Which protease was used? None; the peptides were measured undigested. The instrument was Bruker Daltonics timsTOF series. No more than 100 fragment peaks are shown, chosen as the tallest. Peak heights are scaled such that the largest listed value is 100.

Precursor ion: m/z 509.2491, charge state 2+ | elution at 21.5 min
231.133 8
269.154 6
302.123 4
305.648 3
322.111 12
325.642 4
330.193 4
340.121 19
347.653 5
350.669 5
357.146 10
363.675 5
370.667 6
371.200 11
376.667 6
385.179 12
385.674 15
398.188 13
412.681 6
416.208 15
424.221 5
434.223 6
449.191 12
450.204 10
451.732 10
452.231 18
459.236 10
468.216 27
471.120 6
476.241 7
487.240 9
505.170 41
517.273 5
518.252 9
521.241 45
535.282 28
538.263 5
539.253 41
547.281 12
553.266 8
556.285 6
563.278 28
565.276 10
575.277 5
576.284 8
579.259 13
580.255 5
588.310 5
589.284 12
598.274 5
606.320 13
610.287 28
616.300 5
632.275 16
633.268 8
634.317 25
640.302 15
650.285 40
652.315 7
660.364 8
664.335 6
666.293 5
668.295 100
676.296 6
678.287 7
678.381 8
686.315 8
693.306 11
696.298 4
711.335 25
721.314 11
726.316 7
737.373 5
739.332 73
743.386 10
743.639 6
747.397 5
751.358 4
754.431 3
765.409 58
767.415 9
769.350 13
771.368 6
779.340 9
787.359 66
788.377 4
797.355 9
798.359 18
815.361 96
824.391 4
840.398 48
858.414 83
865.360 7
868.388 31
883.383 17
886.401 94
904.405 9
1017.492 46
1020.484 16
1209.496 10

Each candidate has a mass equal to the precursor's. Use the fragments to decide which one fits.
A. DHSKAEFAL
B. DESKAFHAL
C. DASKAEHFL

The answer is DHSKAEFAL, option A.

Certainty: 99%
Ions assigned: b3-H2O 322.111, b6-H2O^2+ 325.642, b3 340.121, internal SKAE 416.208, internal HSKA 424.221, b4-H2O 450.204, y8^2+ 451.732, b4 468.216, internal KAEF 476.241, b5-H2O 521.241, b5 539.253, a6 640.302, b6-H2O 650.285, y6-H2O 660.364, b6 668.295, y6 678.381, y7-H2O 747.397, y7 765.409, a7 787.359, b7-H2O 797.355, b7 815.361, a8 858.414, b8-H2O 868.388, b8 886.401, prec 1017.492